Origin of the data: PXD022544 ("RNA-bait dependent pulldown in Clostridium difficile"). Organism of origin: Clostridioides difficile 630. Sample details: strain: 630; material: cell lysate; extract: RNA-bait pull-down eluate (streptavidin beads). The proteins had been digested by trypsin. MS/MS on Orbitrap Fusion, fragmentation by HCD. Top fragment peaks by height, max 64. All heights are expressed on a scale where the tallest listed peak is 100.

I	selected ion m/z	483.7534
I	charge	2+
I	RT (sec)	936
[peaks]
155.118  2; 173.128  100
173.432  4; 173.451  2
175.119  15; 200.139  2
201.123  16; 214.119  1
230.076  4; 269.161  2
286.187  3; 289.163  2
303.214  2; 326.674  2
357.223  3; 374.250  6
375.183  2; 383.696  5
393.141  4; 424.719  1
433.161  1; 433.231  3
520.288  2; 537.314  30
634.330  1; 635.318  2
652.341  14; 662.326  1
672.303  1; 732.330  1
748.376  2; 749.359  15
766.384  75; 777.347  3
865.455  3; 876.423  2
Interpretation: TVNDYAKR - near certain, 99%
Monoisotopic mass: 965.4930 Da | Bond coverage: 7 of 7 | From protein: DNA gyrase subunit B (gyrB, Q18C89) | Neutral mass: 965.492 Da | Order not fixed by the main ion series: none
Fragment assignments: 173.128 a_2; 766.384 y_6; 537.314 y_4; 201.123 b_2; 749.359 y_6-NH3; 175.119 y_1; 652.341 y_5; 374.250 y_3; 383.696 y_6(2+); 393.141 int(NDY); 230.076 int(ND); 865.455 y_7; 286.187 y_2-NH3; 433.231 y_7(2+); 357.223 y_3-NH3; 303.214 y_2; 326.674 y_5(2+); 375.183 y_6-NH3(2+); 520.288 y_4-NH3; 200.139 int(AK); 635.318 y_5-NH3; 748.376 y_6-H2O; 269.161 y_4(2+); 634.330 y_5-H2O; 424.719 y_7-NH3(2+); 214.119 int(VN)